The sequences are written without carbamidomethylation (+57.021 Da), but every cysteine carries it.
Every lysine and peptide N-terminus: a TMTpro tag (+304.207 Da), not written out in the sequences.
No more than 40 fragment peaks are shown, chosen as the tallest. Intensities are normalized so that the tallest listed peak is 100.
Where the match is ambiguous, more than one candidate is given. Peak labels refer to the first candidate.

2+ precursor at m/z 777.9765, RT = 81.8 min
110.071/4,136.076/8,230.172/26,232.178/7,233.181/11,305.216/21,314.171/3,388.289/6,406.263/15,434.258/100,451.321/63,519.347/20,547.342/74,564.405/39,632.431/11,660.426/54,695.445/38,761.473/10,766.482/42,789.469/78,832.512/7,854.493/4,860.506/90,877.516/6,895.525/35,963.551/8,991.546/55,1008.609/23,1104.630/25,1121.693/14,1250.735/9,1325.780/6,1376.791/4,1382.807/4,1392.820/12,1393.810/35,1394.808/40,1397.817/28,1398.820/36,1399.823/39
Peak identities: 451.321 -> y_1 | 564.405 -> y_2 | 695.445 -> y_3 | 766.482 -> y_4 | 895.525 -> y_5 | 1008.609 -> y_6 | 1121.693 -> y_7 | 434.258 -> b_1 | 547.342 -> b_2 | 660.426 -> b_3 | 789.469 -> b_4 | 860.506 -> b_5 | 991.546 -> b_6 | 1104.630 -> b_7 | 877.516 -> y_5-18 | 406.263 -> a_1 | 519.347 -> a_2 | 632.431 -> a_3 | 761.473 -> a_4 | 832.512 -> a_5 | 963.551 -> a_6 | 314.171 -> int(IEA) | 305.216 -> tag ion
Peptide matches: {"EIIEAMLK": "almost certain, 99%"}
PTMs: only the fixed ones
Error: +2.3 ppm
Explained intensity: 75%
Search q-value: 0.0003
Precursor neutral mass: 1553.938 Da

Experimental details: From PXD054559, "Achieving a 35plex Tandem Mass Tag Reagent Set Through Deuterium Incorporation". Species sampled: Homo sapiens. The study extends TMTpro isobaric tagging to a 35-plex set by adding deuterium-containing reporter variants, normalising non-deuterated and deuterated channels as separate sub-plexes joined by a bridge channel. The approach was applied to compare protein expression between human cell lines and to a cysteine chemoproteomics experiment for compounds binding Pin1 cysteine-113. Proteins were digested with trypsin. Tandem mass spectra were obtained by HCD.